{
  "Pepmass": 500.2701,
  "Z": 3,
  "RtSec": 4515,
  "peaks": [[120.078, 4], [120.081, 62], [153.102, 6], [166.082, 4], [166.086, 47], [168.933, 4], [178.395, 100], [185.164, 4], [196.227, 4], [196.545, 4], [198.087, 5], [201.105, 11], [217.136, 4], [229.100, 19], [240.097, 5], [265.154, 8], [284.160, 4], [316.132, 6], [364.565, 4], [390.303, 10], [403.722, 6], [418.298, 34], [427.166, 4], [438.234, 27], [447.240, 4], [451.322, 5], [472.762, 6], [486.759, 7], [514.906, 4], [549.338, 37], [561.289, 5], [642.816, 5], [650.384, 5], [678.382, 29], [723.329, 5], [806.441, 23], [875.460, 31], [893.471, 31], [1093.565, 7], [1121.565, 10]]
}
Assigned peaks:
y1 +F	166.09
y2 +V	265.15
b1 +[TMTpro]-I	418.30
b2 +M	549.34
b3 +E	678.38
b4 +Q	806.44
b5 +S	893.47
b7 +PM	1121.57
b5-H2O	875.46
a1	390.30
a3	650.38
a7	1093.57
internal PM-CO	201.11
internal PM	229.10
internal SPM	316.13
F immonium	120.08
Suggested sequence: [TMTpro]-IMEQSPMIVF
Assignment confidence: very high
Also possible: none
PTMs: a TMTpro tag on the N-terminus | Chemical formula: C62[13C]7H112N12[15N]2O18S2 | Monoisotopic mass: 1497.7896 Da | Share of listed intensity explained: 62% | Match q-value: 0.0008 | Organism: Saccharomyces cerevisiae | Precursor neutral mass: 1497.788 Da | Peptide ends: one end was not made by the enzyme | Order taken from the database: P6-M7

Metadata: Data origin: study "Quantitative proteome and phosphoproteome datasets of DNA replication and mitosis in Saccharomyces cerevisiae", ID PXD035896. The specimen is from Saccharomyces cerevisiae. The sample: strain: W303; material: cells; genotype: wild type; medium: YEPD (yeast extract, peptone, glucose); method: TMT isobaric labelling. The proteins underwent trypsin digestion. MS2 fragmentation method: HCD.